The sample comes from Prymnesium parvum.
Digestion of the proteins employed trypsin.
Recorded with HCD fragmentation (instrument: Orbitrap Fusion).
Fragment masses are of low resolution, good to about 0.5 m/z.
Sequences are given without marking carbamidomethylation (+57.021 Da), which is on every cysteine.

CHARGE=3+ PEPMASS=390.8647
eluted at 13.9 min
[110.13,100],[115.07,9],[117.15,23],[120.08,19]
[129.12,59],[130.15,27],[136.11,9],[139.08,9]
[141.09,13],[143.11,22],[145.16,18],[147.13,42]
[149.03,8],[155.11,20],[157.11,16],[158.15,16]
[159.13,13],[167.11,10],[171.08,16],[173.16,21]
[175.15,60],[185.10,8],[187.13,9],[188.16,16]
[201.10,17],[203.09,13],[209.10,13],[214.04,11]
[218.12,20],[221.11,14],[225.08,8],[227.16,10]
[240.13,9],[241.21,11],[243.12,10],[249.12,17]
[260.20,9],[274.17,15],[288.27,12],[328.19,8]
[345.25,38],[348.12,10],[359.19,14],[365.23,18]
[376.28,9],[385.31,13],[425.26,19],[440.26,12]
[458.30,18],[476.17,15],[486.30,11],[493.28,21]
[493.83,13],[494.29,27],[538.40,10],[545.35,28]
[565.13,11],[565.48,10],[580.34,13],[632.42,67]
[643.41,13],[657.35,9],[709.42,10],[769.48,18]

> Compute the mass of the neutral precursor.
Neutral mass = 3 × (m/z − 1.00728) = 1169.572 Da.

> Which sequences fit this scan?
SGEQHSSLAVR
Conf.: 99%

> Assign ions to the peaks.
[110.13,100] imm H,[115.07,9] ?,[117.15,23] ?,[120.08,19] ?
[129.12,59] ?,[130.15,27] ?,[136.11,9] ?,[139.08,9] ?
[141.09,13] ?,[143.11,22] ?,[145.16,18] b2,[147.13,42] ?
[149.03,8] ?,[155.11,20] ?,[157.11,16] y1-H2O,[158.15,16] ?
[159.13,13] ?,[167.11,10] ?,[171.08,16] ?,[173.16,21] ?
[175.15,60] y1,[185.10,8] ?,[187.13,9] ?,[188.16,16] ?
[201.10,17] ?,[203.09,13] ?,[209.10,13] ?,[214.04,11] ?
[218.12,20] ?,[221.11,14] ?,[225.08,8] ?,[227.16,10] ?
[240.13,9] ?,[241.21,11] ?,[243.12,10] ?,[249.12,17] ?
[260.20,9] ?,[274.17,15] y2 or b3,[288.27,12] ?,[328.19,8] y3-NH3
[345.25,38] y3,[348.12,10] ?,[359.19,14] ?,[365.23,18] ?
[376.28,9] ?,[385.31,13] ?,[425.26,19] ?,[440.26,12] ?
[458.30,18] y4,[476.17,15] ?,[486.30,11] ?,[493.28,21] ?
[493.83,13] ?,[494.29,27] ?,[538.40,10] ?,[545.35,28] y5
[565.13,11] ?,[565.48,10] ?,[580.34,13] ?,[632.42,67] y6
[643.41,13] ?,[657.35,9] ?,[709.42,10] ?,[769.48,18] y7

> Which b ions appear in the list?
b2.

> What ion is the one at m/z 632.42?
At m/z 632.42: y6, corresponding to the last 6 residues (SSLAVR), charge 1+.